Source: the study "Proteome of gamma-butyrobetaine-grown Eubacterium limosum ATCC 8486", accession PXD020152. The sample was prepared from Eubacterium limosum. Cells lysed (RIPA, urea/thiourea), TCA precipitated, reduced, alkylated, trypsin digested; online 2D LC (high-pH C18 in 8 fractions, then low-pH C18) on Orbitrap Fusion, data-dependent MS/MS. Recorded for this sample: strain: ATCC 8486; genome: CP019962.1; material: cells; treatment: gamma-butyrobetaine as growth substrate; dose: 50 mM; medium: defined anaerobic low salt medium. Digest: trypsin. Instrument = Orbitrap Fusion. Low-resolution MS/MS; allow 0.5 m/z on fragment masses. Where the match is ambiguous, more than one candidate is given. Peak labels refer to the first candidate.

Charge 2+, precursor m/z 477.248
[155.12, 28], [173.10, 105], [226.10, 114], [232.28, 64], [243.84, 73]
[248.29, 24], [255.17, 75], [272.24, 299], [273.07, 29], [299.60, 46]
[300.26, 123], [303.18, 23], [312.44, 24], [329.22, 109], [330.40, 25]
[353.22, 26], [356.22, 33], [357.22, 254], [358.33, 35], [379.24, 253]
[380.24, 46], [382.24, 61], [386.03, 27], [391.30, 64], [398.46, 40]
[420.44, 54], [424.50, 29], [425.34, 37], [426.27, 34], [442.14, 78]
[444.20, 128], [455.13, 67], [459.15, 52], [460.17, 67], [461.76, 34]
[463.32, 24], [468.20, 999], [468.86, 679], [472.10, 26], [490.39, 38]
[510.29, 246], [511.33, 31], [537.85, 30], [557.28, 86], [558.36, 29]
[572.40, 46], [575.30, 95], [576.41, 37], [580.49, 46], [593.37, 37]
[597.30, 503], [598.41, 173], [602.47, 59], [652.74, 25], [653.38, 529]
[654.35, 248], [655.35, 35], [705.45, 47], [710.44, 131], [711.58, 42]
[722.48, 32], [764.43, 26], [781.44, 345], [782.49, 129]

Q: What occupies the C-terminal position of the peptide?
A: Arginine [R].

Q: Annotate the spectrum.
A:
| m/z | ion |
|---|---|
| 232.28 | y2+ |
| 379.24 | y3+ |
| 510.29 | y4+ |
| 597.30 | y5+ |
| 710.44 | y6+ |
| 781.44 | y7+ |
| 173.10 | b2+ |
| 357.22 | b4+ |
| 444.20 | b5+ |
| 575.30 | b6+ |
| 722.48 | b7+ |
| 764.43 | y7-NH3+ |
| 155.12 | b2-H2O+ |
| 226.10 | b3-H2O+ |
| 557.28 | b6-H2O+ |
| 329.22 | a4+ |
| 468.20 | precursor-H2O++ |
| 358.33 | b4+ M+1 |
| 380.24 | y3+ M+1 |
| 511.33 | y4+ M+1 |
| 558.36 | b6-H2O+ M+1 |
| 576.41 | b6+ M+1 |
| 598.41 | y5+ M+1 |
| 711.58 | y6+ M+1 |
| 782.49 | y7+ M+1 |

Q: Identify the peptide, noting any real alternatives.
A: ATALSMFGR [confident, 99%]